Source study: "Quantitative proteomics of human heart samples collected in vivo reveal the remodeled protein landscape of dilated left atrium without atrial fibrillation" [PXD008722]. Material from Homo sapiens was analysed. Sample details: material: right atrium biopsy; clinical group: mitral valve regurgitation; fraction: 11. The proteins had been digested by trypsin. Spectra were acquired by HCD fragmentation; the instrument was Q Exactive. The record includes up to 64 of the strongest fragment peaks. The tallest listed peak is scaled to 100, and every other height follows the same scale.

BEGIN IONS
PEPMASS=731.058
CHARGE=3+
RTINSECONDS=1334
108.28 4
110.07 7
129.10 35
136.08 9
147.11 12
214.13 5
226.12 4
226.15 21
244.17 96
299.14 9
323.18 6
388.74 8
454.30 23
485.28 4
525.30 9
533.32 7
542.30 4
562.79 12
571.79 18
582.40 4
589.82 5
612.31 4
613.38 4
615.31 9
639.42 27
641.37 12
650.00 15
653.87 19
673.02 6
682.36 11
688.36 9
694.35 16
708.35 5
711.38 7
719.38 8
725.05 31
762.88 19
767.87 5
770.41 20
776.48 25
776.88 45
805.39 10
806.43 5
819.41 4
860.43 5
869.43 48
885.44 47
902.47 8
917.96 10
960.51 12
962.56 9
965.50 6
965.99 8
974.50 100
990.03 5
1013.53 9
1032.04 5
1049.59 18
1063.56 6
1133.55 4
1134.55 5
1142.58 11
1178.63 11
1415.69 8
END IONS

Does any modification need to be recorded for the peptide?
No modification to report.

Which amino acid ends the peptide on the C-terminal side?
The residue is lysine (K).

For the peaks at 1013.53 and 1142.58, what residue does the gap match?
Here the gap is 129.05, a match for glutamate (E) with its residue mass of 129.04.

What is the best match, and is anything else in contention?
GRGITGVEDKESWHGKPLPK
Confidence in the match: confident, 99%

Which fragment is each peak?
974.50: b18^2 | 244.17: y2 | 869.43: b16^2 | 885.44: b9 | 776.88: b14^2 | 129.10: y1-H2O | 725.05: precursor-H2O^3 | 639.42: y6 | 776.48: y7 | 454.30: y4 | 226.15: y2-H2O | 770.41: b8 | 653.87: y11^2 | 571.79: b11^2 | 1049.59: y9 | 641.37: b7 | 147.11: y1 | 562.79: b11-H2O^2 | 1142.58: b11 | 1178.63: y10 | 805.39: b15^2 | 917.96: b17^2 | 1013.53: b10 | 962.56: y8 | 525.30: y9^2 | 615.31: b12^2 | 965.99: b18-NH3^2 | 1415.69: b13 | 388.74: y7^2 | 711.38: y12^2 | 110.07: immonium H | 965.50: b18-H2O^2 | 323.18: int HGK | 767.87: b14-H2O^2 | 708.35: b13^2 | 214.13: b2 | 589.82: y10^2 | 860.43: b16-H2O^2 | 542.30: b6 | 485.28: b5 | 582.40: y5 | 613.38: a7

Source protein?
Transketolase (TKT, P29401), residues 245 to 264.

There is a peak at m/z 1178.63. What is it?
What appears at m/z 1178.63 is y10, namely the last 10 residues (ESWHGKPLPK), charge 1+.

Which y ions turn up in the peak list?
y1, y2, y4, y5, y6, y7, y8, y9, y10, y11 and y12.

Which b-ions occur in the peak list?
b2, b5, b6, b7, b8, b9, b10, b11, b12, b13, b14, b15, b16, b17 and b18.